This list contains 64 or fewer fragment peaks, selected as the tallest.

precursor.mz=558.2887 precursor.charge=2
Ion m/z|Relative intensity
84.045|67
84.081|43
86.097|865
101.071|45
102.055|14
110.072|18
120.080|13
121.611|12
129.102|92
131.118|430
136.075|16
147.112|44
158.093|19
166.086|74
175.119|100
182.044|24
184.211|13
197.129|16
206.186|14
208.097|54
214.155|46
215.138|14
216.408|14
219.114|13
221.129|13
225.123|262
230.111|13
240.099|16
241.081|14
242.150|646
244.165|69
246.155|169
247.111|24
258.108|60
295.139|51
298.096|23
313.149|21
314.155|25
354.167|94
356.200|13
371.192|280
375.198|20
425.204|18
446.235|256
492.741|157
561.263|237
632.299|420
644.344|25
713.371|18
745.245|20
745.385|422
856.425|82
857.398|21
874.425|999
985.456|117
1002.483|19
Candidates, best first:
1. LQELADAEAR | secure, 99%
Mods: none; Elemental formula: C46H78N14O18; Precursor error: +0.9 ppm; Intensity explained: 80%; Bonds covered: 9 of 9; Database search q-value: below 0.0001; Protein: Uncharacterized protein (100118785, A0A7M7G1N3); Position in protein: 178-187; Species: Nasonia vitripennis; Observed mass: 1114.563 Da
Ions assigned:
874.425	y8
86.097	L/I immonium
242.150	b2
745.385	y7
632.299	y6
371.192	b3
225.123	b2-NH3
446.235	y4
561.263	y5
246.155	y2
492.741	y9-H2O²⁺
985.456	y9-NH3
175.119	y1
354.167	b3-NH3
84.045	E-H2O immonium
258.108	internal QE
214.155	a2
101.071	Q immonium
857.398	y8-NH3
375.198	y3
1002.483	y9
158.093	y1-NH3
240.099	internal QE-H2O
102.055	E immonium
230.111	internal QE-CO

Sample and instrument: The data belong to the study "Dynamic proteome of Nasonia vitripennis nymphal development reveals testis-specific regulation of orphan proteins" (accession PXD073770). This sample is of Nasonia vitripennis origin. Proteolytic enzyme: trypsin. The mass spectrometer used for acquisition was Q Exactive HF.